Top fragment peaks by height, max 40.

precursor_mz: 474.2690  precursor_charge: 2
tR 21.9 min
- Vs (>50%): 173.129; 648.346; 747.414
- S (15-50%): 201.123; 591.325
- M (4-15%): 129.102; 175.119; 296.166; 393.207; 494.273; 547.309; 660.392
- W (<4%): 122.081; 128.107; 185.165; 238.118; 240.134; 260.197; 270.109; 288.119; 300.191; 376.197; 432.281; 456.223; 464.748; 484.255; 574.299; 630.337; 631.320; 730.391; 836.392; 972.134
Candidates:
* TVVGPTFAR, confident
Modifications: none; Intensity explained: 85%; Backbone bonds with an ion: 5 of 8; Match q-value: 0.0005; Species: Spironucleus salmonicida; Observed mass: 946.523 Da
Labelled peaks: 173.129 [a2], 175.119 [y1], 201.123 [b2], 296.166 [y5²⁺], 300.191 [b3], 376.197 [y3-NH3], 494.273 [y4], 574.299 [y5-NH3], 591.325 [y5], 630.337 [y6-H2O], 631.320 [y6-NH3], 648.346 [y6], 730.391 [y7-NH3], 747.414 [y7]

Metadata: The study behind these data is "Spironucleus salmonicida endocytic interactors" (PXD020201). Sample from Spironucleus salmonicida. The study looks at the endocytic system of Giardia lamblia and related metamonads, including clathrin heavy chain (CHC) and light chain across lineages. For Spironucleus salmonicida, HA-tagged CHC interactors were identified by native (non-cross-linked) co-immunoprecipitation, with co-IPs from non-transgenic wild-type parasites as controls. The sample: extract: native anti-HA co-immunoprecipitation eluate. Proteins were proteolysed with trypsin. Recorded on Orbitrap Fusion Lumos.